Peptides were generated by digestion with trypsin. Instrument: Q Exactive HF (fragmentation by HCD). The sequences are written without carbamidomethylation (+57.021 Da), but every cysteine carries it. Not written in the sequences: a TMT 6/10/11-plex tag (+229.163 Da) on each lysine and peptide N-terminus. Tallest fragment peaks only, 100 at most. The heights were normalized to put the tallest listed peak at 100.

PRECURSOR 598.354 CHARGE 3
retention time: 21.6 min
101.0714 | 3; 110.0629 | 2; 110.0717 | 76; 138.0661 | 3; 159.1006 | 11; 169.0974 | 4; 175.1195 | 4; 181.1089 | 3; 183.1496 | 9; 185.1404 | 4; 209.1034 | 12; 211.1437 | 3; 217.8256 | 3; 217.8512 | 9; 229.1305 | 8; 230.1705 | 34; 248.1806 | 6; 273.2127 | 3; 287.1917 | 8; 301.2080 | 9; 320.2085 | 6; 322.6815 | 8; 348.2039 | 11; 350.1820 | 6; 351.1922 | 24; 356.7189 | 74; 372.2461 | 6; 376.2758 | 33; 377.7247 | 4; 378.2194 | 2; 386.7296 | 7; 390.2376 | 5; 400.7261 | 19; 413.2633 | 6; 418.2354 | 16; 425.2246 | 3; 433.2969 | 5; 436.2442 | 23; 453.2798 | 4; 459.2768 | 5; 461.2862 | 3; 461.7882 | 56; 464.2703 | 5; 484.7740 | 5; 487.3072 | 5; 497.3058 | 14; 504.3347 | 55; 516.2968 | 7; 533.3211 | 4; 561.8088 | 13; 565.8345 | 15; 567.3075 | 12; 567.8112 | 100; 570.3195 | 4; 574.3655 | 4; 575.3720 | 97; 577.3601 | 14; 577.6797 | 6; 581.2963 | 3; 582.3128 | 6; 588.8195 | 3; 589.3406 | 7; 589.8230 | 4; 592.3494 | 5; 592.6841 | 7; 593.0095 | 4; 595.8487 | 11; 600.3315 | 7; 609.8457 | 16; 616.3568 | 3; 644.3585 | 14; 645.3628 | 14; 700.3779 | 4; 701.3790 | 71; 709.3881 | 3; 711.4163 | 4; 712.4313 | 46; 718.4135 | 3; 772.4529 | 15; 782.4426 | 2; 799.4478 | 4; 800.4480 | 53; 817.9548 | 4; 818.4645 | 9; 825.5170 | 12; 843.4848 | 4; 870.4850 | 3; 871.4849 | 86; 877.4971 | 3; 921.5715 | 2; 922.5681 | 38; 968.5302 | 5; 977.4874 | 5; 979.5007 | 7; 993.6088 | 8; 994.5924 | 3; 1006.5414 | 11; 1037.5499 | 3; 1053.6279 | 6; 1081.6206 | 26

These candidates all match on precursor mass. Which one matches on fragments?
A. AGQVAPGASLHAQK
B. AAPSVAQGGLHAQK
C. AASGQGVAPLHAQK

Best fit: C

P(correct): 99%
Matched peaks:
Imm-Q 101.07
Imm-H 110.07
internal-AP 169.10
internal-HA-CO 181.11
internal-PL-CO 183.15
internal-HA 209.10
internal-PL 211.14
whole tag 230.17
a1 273.21
b1 301.21
y4-NH3^2+ 348.20
y4^2+ 356.72
b2 372.25
y1 376.28
y5^2+ 413.26
y6-NH3^2+ 453.28
b3 459.28
y6^2+ 461.79
y2-NH3 487.31
y7^2+ 497.31
y2 504.33
b4 516.30
y3 575.37
precursor-H2O^3+ 592.35
precursor-NH3^3+ 592.68
b11^2+ 609.85
b5 644.36
b12^2+ 645.36
b6 701.38
b13^2+ 709.39
y4 712.43
a7 772.45
b7-H2O 782.44
b7 800.45
y5 825.52
a8 843.48
b8 871.48
y6 922.57
b9 968.53
y7 993.61
a10 1053.63
b10 1081.62